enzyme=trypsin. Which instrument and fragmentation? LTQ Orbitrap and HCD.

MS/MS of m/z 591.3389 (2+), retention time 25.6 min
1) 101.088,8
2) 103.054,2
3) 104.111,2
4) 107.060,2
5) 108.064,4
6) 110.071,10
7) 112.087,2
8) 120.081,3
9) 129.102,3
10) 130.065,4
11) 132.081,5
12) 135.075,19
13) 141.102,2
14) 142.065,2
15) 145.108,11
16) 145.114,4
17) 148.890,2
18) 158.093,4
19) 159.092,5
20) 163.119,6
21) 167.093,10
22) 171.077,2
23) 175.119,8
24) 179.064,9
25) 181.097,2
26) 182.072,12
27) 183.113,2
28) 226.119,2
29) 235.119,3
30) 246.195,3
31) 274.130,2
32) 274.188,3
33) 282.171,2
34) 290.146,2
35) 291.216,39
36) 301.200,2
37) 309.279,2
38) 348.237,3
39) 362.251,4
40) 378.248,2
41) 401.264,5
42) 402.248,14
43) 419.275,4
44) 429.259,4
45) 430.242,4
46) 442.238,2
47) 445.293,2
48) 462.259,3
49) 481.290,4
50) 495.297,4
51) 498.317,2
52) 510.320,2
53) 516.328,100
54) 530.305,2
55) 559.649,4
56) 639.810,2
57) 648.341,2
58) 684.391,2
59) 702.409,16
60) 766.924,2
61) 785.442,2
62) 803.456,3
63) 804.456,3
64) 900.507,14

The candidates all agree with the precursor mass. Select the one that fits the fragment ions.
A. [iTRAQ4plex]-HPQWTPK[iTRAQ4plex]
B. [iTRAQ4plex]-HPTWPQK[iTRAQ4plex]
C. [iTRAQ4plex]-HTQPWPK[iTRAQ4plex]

(B)

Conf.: secure
Interpreted peaks: 516.328: y3+, 291.216: y1+, 702.409: y4+, 402.248: y2-NH3+, 900.507: y6+, 110.071: imm. H, 159.092: imm. W, 401.264: y2-H2O+, 419.275: y2+, 804.456: y5+ iso1, 803.456: y5+, 462.259: b3-H2O+, 274.188: y1-NH3+, 785.442: y5-H2O+, 282.171: b1+, 226.119: int(PQ), 498.317: y3-H2O+, 648.341: b4-H2O+